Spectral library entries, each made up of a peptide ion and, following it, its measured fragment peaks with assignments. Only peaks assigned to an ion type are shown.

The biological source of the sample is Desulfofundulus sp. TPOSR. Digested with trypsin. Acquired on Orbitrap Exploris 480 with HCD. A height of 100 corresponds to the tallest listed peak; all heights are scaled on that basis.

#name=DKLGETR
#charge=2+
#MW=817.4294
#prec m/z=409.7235
mz             rel_int [%]    Annotation
102.0563       1              E immonium
158.0937       2              y1-NH3
175.1192       7              y1
226.1196       26             b2-H2O
227.1023       2              b2-NH3
244.1301       17             b2
276.1675       22             y2
329.2217       2              a3
339.2044       9              b3-H2O
343.6989       3              y6-NH3^2+
352.2093       13             y6^2+
357.2109       15             b3
400.7170       8              p-H2O^2+
401.2130       6              p-NH3^2+
445.2087       2              y4-NH3
462.2326       71             y4
557.3043       3              y5-H2O
558.2935       7              y5-NH3
575.3170       100            y5
P(correct): 0.95

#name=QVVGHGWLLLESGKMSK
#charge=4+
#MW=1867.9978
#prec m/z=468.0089
mz             rel_int [%]    Annotation
102.0553       35             E immonium
110.0718       22             H immonium
129.1025       45             y1-H2O
130.0869       13             y1-NH3
147.1142       12             y1
159.0930       13             W immonium
200.1398       29             a2
234.1488       11             y2
252.1410       11             b5-H2O^2+
319.1715       25             y6^2+
357.1959       10             internal GWL
365.1877       18             y3
373.6927       31             b7-H2O^2+
374.6880       30             y7-H2O^2+
430.2336       72             b8-H2O^2+
438.1880       12             internal GHGW
440.2335       23             y8^2+
463.5057       43             p-H2O^4+
463.7561       50             p-NH3^4+
486.7755       33             b9-H2O^2+
496.7799       22             y9^2+
504.2495       21             b5-NH3
514.9425       14             y14^3+
547.9670       13             y15^3+
550.3011       22             y5
553.3209       11             y10^2+
560.2961       11             b6-H2O
561.2860       13             b6-NH3
637.3366       100            y6
674.8731       11             y12^2+
747.3625       26             b7-NH3
748.3705       42             y7-H2O
766.3773       84             y7
859.4608       14             b8-H2O
860.4565       33             b8-NH3
879.4630       52             y8
973.5430       12             b9-NH3
992.5443       13             y9
P(correct): 0.99

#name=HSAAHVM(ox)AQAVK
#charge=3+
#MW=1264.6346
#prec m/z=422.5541
mz             rel_int [%]    Annotation
101.0713       9              Q immonium
110.0718       66             H immonium
129.1029       100            y1-H2O
130.0869       64             y1-NH3
147.1134       85             y1
252.6214       27             b5^2+
299.1743       7              internal QAV
366.6745       12             b7-H2O^2+
367.1713       8              b4
375.6752       12             b7^2+
401.2190       11             p-CH4SO^3+
411.1937       17             b8^2+
416.5479       9              p-H2O^3+
466.2128       9              b9-H2O^2+
475.2166       38             b9^2+
504.2344       21             b5
510.7406       28             b10^2+
564.8024       14             y11^2+
599.3583       19             y6-CH4SO
762.4088       7              y7
P(correct): 0.99